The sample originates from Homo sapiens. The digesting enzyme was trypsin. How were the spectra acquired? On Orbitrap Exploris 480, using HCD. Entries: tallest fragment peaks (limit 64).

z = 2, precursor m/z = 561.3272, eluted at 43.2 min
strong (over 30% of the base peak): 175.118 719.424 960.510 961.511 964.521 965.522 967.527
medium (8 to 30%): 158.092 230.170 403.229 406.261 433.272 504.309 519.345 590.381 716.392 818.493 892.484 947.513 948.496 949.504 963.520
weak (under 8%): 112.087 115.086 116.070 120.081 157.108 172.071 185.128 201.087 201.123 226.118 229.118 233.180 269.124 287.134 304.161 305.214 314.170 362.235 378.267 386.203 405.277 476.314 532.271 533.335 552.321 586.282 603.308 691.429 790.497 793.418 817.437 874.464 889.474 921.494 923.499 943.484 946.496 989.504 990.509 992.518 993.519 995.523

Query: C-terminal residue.
That is arginine (R).

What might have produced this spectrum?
{"(+304.21)-TLAEVER": "99%"}

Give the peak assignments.
175.118: y1 | 304.161: y2 | 403.229: y3 | 532.271: y4 | 603.308: y5 | 716.392: y6 | 406.261: b1 | 519.345: b2 | 590.381: b3 | 719.424: b4 | 818.493: b5 | 157.108: y1-H2O | 158.092: y1-NH3 | 287.134: y2-NH3 | 386.203: y3-NH3 | 586.282: y5-NH3 | 378.267: a1 | 691.429: a4 | 790.497: a5 | 552.321: p-H2O++ | 314.170: LAE internal | 112.087: imm R-NH3 | 305.214: intact tag

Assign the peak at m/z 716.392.
The signal at m/z 716.392 is annotated y6: the last 6 residues (LAEVER), charge 1+.

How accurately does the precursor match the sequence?
theoretical_mz=561.3279; error=-1.3 ppm.

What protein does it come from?
Laminin subunit alpha-5 (LAMA5, O15230), residues 2315 to 2321; the same sequence is also encoded elsewhere (other genes: 1).

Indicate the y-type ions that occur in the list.
y1, y2, y3, y4, y5 and y6.